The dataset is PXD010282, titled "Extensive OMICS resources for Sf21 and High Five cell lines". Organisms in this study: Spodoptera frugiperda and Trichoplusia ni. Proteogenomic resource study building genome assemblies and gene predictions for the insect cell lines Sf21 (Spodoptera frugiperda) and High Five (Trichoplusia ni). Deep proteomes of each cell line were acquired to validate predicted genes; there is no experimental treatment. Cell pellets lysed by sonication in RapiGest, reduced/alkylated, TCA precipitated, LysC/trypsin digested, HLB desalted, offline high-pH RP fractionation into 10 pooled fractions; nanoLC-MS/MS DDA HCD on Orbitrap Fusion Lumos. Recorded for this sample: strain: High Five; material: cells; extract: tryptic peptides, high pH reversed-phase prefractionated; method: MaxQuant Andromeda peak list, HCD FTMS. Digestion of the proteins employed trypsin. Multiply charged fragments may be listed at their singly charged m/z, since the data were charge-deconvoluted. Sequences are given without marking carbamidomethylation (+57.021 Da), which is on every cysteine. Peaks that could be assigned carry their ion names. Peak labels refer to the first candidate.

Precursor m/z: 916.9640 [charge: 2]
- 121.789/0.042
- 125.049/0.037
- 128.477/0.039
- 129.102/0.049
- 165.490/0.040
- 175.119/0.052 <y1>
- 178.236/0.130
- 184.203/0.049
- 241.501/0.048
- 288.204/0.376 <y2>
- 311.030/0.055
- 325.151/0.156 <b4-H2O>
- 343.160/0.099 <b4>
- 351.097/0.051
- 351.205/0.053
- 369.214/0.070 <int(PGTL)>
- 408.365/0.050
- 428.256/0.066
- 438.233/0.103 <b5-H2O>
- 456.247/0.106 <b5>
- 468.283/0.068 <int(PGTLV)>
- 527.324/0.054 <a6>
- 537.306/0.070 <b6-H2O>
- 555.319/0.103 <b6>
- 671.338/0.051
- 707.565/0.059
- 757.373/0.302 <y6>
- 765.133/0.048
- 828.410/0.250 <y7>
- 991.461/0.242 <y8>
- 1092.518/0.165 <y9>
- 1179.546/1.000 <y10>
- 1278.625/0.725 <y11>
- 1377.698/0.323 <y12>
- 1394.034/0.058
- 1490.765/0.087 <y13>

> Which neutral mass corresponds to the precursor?
The neutral mass is 1831.913 Da, from (m/z − 1.00728) × 2.

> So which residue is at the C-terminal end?
Arginine, symbol R.

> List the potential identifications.
SPGTLVVSTYAPCPDIR
Est. probability: 99%

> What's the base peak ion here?
m/z 1179.546: y10, the last 10 residues (STYAPCPDIR), charge 1+.